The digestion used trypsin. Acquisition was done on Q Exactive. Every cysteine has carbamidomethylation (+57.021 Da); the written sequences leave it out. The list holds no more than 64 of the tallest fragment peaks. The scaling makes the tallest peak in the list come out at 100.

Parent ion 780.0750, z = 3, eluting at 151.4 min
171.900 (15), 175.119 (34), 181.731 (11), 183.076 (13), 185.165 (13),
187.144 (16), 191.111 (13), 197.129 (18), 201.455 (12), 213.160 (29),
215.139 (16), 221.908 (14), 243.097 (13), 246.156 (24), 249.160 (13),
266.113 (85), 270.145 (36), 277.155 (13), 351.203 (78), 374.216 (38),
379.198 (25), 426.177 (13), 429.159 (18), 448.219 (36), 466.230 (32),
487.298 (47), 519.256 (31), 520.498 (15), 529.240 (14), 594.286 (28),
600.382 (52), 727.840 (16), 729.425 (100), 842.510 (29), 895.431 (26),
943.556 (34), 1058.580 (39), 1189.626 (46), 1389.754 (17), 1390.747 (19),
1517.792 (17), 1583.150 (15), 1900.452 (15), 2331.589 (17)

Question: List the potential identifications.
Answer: (-17.03)-QGPLSAGVQGASLMDTIELLQAR
Certainty: almost certain

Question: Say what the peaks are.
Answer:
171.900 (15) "none", 175.119 (34) "y(1)", 181.731 (11) "none", 183.076 (13) "none", 185.165 (13) "none",
187.144 (16) "int TI-CO", 191.111 (13) "none", 197.129 (18) "int TI-H2O", 201.455 (12) "none", 213.160 (29) "none",
215.139 (16) "int TI", 221.908 (14) "none", 243.097 (13) "none", 246.156 (24) "y(2)", 249.160 (13) "none",
266.113 (85) "b(3)", 270.145 (36) "none", 277.155 (13) "none", 351.203 (78) "a(4)", 374.216 (38) "y(3)",
379.198 (25) "b(4)", 426.177 (13) "none", 429.159 (18) "none", 448.219 (36) "b(5)-H2O", 466.230 (32) "b(5)",
487.298 (47) "y(4)", 519.256 (31) "b(6)-H2O", 520.498 (15) "none", 529.240 (14) "none", 594.286 (28) "b(7)",
600.382 (52) "y(5)", 727.840 (16) "none", 729.425 (100) "y(6)", 842.510 (29) "y(7)", 895.431 (26) "none",
943.556 (34) "y(8)", 1058.580 (39) "y(9)", 1189.626 (46) "y(10)", 1389.754 (17) "none", 1390.747 (19) "none",
1517.792 (17) "y(14)", 1583.150 (15) "none", 1900.452 (15) "none", 2331.589 (17) "none"